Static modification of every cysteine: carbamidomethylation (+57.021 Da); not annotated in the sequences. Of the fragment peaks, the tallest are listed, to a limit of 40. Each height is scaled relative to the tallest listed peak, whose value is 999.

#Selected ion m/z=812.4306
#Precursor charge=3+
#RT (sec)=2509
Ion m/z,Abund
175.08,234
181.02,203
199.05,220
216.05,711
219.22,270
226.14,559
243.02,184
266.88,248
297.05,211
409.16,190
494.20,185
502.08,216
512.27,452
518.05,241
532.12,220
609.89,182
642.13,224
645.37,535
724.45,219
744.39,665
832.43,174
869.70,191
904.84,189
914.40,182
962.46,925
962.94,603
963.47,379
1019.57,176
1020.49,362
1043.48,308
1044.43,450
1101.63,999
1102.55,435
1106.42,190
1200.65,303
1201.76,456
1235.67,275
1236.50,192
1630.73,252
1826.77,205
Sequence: SQPKAPPVDDAEVDELVLQTKR (0.99)
Mods: none | Elemental formula: C105H175N29O37 | Precursor error: -0.2 ppm | Backbone bonds with an ion: 12 of 21 | From protein: Tyrosine-protein kinase BAZ1B (BAZ1B, Q9UIG0) | Protein positions: 1315-1336 | Observed mass: 2434.270 Da
Peaks accounted for: 175.08 is y1 +R, 532.12 is y4 +QTK, 266.88 is y4 2+, 645.37 is y5 +L, 744.39 is y6 +V, 1101.63 is y9 +DEL, 1200.65 is y10 +V, 1630.73 is y14, 1826.77 is y16 +PV, 914.40 is y16 2+, 962.46 is y17 2+ +P, 642.13 is y17 3+, 216.05 is b2 +SQ, 512.27 is b5 +PKA, 518.05 is b10 2+, 1106.42 is b11 +A, 1235.67 is b12 +E, 904.84 is y16-H2O 2+, 199.05 is b2-NH3, 494.20 is b5-H2O, 1102.55 is y9 M+1, 1236.50 is b12 M+1

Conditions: The sample material stems from Homo sapiens. The study examines which proteins interact with serine-2-phosphorylated RNA polymerase II (Polr2a) after DNA double-strand breaks. U2OS cells were left untreated or treated with neocarzinostatin for 30 minutes or 2 hours. Lysates were immunoprecipitated with an anti-S2P-RNAPII antibody or control IgG and analysed by label-free quantitation. Recorded for this sample: strain: U2OS; material: cell lysate immunoprecipitate; treatment: untreated control; antibody: control IgG; extract: immunoprecipitation, on-bead digestion. The proteins had been digested by trypsin. Spectra from Orbitrap Fusion Lumos, fragmentation method HCD. Low-resolution MS/MS; allow 0.5 m/z on fragment masses.